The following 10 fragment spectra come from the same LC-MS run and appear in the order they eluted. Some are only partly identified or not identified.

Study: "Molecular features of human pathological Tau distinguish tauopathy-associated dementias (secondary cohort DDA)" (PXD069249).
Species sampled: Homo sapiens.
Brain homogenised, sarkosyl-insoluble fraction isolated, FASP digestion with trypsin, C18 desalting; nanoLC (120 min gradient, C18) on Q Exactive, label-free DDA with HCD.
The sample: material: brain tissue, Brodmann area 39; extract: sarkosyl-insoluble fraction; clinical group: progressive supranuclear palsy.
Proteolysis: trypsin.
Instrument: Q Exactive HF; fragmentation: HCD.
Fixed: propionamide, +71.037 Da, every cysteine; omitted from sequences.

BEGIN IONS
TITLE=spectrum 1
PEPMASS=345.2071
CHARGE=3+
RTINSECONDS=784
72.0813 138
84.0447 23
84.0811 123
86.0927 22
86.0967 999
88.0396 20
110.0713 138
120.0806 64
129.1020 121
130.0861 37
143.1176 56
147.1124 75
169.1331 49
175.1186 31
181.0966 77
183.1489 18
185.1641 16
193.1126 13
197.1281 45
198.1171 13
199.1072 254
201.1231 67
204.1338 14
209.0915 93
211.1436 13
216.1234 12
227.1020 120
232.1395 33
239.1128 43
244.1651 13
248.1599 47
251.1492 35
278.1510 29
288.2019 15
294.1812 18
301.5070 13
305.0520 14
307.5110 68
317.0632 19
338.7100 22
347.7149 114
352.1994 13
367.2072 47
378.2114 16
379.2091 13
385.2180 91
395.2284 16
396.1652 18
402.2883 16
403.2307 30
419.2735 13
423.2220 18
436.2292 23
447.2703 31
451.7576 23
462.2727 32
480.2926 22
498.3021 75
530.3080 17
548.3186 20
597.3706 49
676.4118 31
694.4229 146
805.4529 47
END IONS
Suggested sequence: IPT[Formyl]PVIHTK (85%)
Precursor error: +2.6 ppm | Bonds covered: 8 of 8 | From protein: Creatine kinase U-type, mitochondrial (CKMT1A, P12532)
Identified fragments: immonium V 72.0813 | immonium K-NH3 84.0811 | immonium L/I 86.0967 | immonium H 110.0713 | y1-H2O 129.1020 | y1-NH3 130.0861 | y1 147.1124 | int(PV-CO) 169.1331 | a2 183.1489 | y3 2+ 193.1126 | int(PV) 197.1281 | int(PT[Formyl]-CO) 199.1072 | int(PT[Formyl]-H2O) 209.0915 | b2 211.1436 | int(PT[Formyl]) 227.1020 | int(HT) 239.1128 | y2 248.1599 | int(IH) 251.1492 | y8 3+ 307.5110 | y6-H2O 2+ 338.7100 | y6 2+ 347.7149 | int(IHT) 352.1994 | y3-H2O 367.2072 | y3 385.2180 | y7-H2O 2+ 403.2307 | int(PT[Formyl]PV) 423.2220 | int(PVIH) 447.2703 | y8-H2O 2+ 451.7576 | y4-H2O 480.2926 | y4 498.3021 | int(PVIHT) 548.3186 | y5 597.3706 | y6-H2O 676.4118 | y6 694.4229 | y7-H2O 805.4529

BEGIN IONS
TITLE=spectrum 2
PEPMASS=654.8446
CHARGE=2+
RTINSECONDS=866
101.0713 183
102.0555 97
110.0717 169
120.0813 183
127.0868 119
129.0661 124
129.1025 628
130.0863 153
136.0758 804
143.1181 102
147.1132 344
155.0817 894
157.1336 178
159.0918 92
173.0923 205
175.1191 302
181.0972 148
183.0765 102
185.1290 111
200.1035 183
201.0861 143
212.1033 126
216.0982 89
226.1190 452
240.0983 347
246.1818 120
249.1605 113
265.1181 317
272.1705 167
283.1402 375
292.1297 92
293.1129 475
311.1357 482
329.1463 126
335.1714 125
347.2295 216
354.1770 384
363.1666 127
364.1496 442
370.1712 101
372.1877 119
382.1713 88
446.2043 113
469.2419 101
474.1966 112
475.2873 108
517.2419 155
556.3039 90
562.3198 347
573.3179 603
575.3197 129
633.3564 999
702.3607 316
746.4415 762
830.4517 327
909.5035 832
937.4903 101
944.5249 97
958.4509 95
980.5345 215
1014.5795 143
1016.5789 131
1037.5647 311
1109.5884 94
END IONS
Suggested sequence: AT[Formyl]AGAYIASQTVK (80%); else [Formyl]-ATAGAYIASQTVK (5%)
From protein: Proteasome subunit beta type-5 (PSMB5, P28074)
Identified fragments (best match): immonium Q 101.0713 | y1-H2O 129.1025 | y1-NH3 130.0863 | immonium Y 136.0758 | y1 147.1132 | a2 173.0923 | b2-H2O 183.0765 | int(AGA) 200.1035 | b2 201.0861 | y2 246.1818 | int(GAY) 292.1297 | b4-H2O 311.1357 | b4 329.1463 | y3 347.2295 | int(AGAY) 363.1666 | b5-H2O 382.1713 | y4 475.2873 | y5 562.3198 | y6 633.3564 | y7 746.4415 | y8 909.5035 | y9 980.5345 | y10 1037.5647

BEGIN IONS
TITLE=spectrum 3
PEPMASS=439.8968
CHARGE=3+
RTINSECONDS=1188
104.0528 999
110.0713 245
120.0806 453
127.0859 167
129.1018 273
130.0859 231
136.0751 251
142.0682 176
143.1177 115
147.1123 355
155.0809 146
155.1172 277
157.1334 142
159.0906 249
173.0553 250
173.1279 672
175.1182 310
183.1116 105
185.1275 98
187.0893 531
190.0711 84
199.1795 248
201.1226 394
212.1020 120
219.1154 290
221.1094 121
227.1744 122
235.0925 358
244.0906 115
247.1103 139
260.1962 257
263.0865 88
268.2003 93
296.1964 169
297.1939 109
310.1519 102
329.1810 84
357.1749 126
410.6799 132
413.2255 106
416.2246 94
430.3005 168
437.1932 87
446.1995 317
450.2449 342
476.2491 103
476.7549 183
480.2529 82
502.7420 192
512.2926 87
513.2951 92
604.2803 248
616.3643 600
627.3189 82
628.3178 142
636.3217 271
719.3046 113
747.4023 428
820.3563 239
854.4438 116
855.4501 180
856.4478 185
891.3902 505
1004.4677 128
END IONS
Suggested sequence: LSIIATDHT[Formyl]YR (85%)
Precursor error: -3.0 ppm | Bonds covered: 7 of 10 | From protein: Collagen alpha-1(VI) chain (COL6A1, P12109)
Identified fragments: immonium H 110.0713 | immonium Y 136.0751 | a2 173.1279 | y1 175.1182 | b2-H2O 183.1116 | b2 201.1226 | b3-H2O 296.1964 | y6 2+ 410.6799 | y7-H2O 2+ 437.1932 | y7 2+ 446.1995 | y8 2+ 502.7420 | y4 604.2803 | y5 719.3046 | y6 820.3563 | y7 891.3902 | y8 1004.4677

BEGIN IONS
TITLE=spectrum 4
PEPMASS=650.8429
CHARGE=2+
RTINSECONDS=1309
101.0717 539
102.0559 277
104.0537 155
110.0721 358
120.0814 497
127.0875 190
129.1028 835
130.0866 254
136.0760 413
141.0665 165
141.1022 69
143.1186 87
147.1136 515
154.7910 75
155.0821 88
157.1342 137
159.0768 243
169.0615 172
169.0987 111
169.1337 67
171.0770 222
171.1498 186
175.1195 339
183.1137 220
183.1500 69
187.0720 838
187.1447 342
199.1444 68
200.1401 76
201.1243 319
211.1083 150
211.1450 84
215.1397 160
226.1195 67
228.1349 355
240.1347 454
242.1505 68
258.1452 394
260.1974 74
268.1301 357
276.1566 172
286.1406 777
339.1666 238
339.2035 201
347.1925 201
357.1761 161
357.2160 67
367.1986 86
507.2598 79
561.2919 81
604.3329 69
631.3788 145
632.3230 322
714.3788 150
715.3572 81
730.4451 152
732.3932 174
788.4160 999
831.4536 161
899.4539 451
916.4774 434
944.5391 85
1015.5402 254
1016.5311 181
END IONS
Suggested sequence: EGVVQGVAS[Formyl]VAEK (85%)
Precursor error: +3.2 ppm | Bonds covered: 9 of 12 | From protein: Beta-synuclein (SNCB, Q16143)
Identified fragments: immonium Q 101.0717 | a1 102.0559 | y1-H2O 129.1028 | y1-NH3 130.0866 | y1 147.1136 | a2 159.0768 | b2-H2O 169.0615 | int(VV-CO) 171.1498 | b2 187.0720 | int(VV) 199.1444 | int(VQ-CO) 200.1401 | int(VQ) 228.1349 | a3 258.1452 | b3-H2O 268.1301 | y2 276.1566 | b3 286.1406 | y3 347.1925 | int(AS[Formyl]VA) 357.1761 | b4-H2O 367.1986 | y5 561.2919 | y6 632.3230 | y7-NH3 714.3788 | y8 788.4160 | y9-NH3 899.4539 | y9 916.4774 | y10 1015.5402

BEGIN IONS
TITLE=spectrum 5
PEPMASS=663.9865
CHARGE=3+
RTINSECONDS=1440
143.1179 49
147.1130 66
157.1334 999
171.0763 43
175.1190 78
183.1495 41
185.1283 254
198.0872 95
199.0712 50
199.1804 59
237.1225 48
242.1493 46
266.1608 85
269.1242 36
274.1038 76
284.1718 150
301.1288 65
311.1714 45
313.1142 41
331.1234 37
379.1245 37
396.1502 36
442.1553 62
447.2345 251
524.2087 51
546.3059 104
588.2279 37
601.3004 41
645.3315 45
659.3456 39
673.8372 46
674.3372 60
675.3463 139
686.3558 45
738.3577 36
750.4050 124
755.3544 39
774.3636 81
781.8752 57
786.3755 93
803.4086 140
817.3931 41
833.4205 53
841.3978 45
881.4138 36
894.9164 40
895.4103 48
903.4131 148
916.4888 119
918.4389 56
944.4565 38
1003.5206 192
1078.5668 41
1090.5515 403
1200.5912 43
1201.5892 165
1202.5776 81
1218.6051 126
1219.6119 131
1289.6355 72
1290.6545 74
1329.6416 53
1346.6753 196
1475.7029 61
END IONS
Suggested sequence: AIGS[Formyl]ASEGAQSSLQEVYHK (85%)
Precursor error: -3.2 ppm | Bonds covered: 17 of 18 | From protein: Proteasome subunit alpha type-5 (PSMA5, P28066)
Identified fragments: y1 147.1130 | a2 157.1334 | b2 185.1283 | b3 242.1493 | y2-H2O 266.1608 | int(S[Formyl]AS) 274.1038 | y2 284.1718 | int(YH) 301.1288 | int(GS[Formyl]AS) 331.1234 | y3 447.2345 | y4 546.3059 | y10-NH3 2+ 601.3004 | y11 2+ 645.3315 | y12 2+ 673.8372 | y12 2+ M+1 674.3372 | y5 675.3463 | y13 2+ 738.3577 | y14 2+ 781.8752 | y6-NH3 786.3755 | y6 803.4086 | y15 2+ 817.3931 | y17 2+ 903.4131 | y7 916.4888 | y8 1003.5206 | y9 1090.5515 | y10-H2O 1200.5912 | y10-NH3 1201.5892 | y10 1218.6051 | y10 M+1 1219.6119 | y11 1289.6355 | y12-NH3 1329.6416 | y12 1346.6753 | y13 1475.7029

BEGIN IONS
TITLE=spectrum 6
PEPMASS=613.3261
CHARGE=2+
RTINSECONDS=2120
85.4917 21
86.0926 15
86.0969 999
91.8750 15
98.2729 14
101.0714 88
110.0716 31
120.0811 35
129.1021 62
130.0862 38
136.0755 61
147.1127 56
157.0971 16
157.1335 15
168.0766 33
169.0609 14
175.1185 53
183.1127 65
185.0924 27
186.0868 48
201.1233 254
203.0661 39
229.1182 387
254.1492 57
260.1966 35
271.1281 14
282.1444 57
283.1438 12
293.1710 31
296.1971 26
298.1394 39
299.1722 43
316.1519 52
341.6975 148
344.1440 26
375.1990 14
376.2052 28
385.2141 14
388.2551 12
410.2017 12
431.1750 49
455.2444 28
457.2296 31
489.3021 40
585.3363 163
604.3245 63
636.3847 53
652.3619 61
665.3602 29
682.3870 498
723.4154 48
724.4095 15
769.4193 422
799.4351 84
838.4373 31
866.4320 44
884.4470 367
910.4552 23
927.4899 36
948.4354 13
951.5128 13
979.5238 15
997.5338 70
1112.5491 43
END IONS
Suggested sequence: LDIDSPPIT[Formyl]AR (85%)
Precursor error: +2.1 ppm | Bonds covered: 8 of 10 | From protein: Pyruvate kinase PKM (PKM, P14618)
Identified fragments: immonium L/I 86.0969 | int(SP-CO) 157.0971 | y1 175.1185 | int(SP) 185.0924 | a2 201.1233 | int(DS) 203.0661 | b2 229.1182 | int(SPP) 282.1444 | y5 2+ 293.1710 | int(IDS-H2O) 298.1394 | int(IDS) 316.1519 | y6 2+ 341.6975 | int(DID) 344.1440 | y3 375.1990 | y7-H2O 2+ 376.2052 | y7 2+ 385.2141 | int(DIDS) 431.1750 | b4 457.2296 | y5 585.3363 | prec-H2O 2+ 604.3245 | y6-NH3 665.3602 | y6 682.3870 | y7 769.4193 | y8-H2O 866.4320 | y8 884.4470 | y9-H2O 979.5238 | y9 997.5338 | y10 1112.5491

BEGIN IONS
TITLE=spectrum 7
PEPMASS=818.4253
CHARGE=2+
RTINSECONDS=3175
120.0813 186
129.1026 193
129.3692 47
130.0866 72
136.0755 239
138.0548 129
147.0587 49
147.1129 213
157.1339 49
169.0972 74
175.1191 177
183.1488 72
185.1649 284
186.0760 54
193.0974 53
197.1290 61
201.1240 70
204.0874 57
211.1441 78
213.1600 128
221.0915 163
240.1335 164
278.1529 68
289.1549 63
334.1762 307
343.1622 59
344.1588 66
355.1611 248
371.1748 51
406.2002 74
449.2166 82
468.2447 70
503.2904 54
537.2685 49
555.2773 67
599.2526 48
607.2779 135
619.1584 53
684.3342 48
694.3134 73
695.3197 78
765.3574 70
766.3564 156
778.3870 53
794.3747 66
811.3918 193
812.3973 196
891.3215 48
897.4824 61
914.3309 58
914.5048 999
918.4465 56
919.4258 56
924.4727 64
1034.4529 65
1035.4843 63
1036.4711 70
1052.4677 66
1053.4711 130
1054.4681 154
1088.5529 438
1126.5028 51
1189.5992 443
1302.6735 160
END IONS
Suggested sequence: GYILTCPSNLGTGLR (99%)
Precursor error: -5.5 ppm | Bonds covered: 7 of 14
Identified fragments: immonium Y 136.0755 | y1 175.1191 | a2 193.0974 | b2 221.0915 | b3 334.1762 | y5 503.2904 | y9-NH3 897.4824 | y9 914.5048 | y10 1088.5529 | y11 1189.5992 | y12 1302.6735

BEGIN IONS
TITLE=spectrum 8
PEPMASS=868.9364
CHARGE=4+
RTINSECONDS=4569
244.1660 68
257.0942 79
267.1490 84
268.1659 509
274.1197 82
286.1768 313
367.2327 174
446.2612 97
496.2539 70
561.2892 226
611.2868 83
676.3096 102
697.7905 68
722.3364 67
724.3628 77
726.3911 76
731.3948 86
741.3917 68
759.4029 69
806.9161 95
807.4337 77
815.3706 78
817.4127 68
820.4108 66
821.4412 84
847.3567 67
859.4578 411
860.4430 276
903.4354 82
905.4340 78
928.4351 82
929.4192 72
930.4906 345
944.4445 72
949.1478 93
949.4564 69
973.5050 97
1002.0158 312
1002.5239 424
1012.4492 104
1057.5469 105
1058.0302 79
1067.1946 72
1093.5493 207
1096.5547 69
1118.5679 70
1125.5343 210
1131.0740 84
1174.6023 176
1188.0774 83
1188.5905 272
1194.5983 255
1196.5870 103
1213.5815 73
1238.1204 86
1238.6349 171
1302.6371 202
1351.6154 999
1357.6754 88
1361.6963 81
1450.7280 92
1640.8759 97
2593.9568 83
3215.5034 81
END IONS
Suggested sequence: WSGPLSLQEVDEQPQ[Deamidated]HPLHVTYAGAAVDELGK (65%); else WSGPLSLQEVDEQ[Deamidated]PQHPLHVTYAGAAVDELGK (25%)
From protein: Phosphatidylethanolamine-binding protein 1 (PEBP1, P30086)
Identified fragments (best match): int(GPL) 268.1659 | b2 274.1197 | y4 446.2612 | y5 561.2892 | y7 731.3948 | b7 741.3917 | y9 859.4578 | y10 930.4906 | y26 3+ 949.1478 | y19 2+ 1002.5239 | y20-H2O 2+ 1057.5469 | y20-NH3 2+ 1058.0302 | y30 3+ 1067.1946 | y11 1093.5493 | y21 2+ 1131.0740 | y22 2+ 1188.5905 | y12 1194.5983 | y23 2+ 1238.1204 | y24 2+ 1302.6371 | y25-H2O 2+ 1357.6754 | y16 1640.8759

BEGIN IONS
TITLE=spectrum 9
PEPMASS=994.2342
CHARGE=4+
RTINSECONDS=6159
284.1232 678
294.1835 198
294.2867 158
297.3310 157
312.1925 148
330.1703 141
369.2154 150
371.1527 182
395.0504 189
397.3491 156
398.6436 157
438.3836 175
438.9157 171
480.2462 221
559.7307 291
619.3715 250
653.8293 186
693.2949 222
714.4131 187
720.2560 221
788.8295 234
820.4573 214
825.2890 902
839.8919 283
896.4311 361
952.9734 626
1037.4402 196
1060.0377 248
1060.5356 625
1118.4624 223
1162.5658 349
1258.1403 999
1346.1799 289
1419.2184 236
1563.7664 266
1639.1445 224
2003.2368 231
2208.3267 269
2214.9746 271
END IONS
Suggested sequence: CPDYTCPITFSSPADITILLDGSASVGSHNFDTTKR as its M+2 isotope (60%)
Identified fragments: int(PAD) 284.1232 | int(PIT) 312.1925 | int(SPAD) 371.1527 | b6 825.2890 | y16 2+ 839.8919 | y17 2+ 896.4311 | y18 2+ 952.9734 | y20 2+ 1060.0377 | y20 2+ M+1 1060.5356 | b9-H2O 1118.4624 | y10 1162.5658 | y24 2+ 1258.1403

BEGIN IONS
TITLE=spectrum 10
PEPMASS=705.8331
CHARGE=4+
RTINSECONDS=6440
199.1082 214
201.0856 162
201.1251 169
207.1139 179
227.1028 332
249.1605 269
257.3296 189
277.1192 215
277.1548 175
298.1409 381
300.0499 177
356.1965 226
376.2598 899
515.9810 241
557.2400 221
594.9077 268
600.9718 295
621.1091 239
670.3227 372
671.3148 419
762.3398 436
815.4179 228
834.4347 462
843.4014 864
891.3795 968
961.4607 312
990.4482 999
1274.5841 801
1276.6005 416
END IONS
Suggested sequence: ICDPGLTSFEPEALGN[Deamidated]LVEGMDFHR as its M+1 isotope (75%); else ICDPGLTSFEPEALGNLVEGMDFHR as its M+2 isotope (15%)
From protein: Calcium/calmodulin-dependent protein kinase type II subunit beta (CAMK2B, Q13554)
Identified fragments (best match): int(PEA) 298.1409 | b5 557.2400 | b6 670.3227 | y6 762.3398 | y15 2+ 843.4014 | y7 891.3795 | y8 990.4482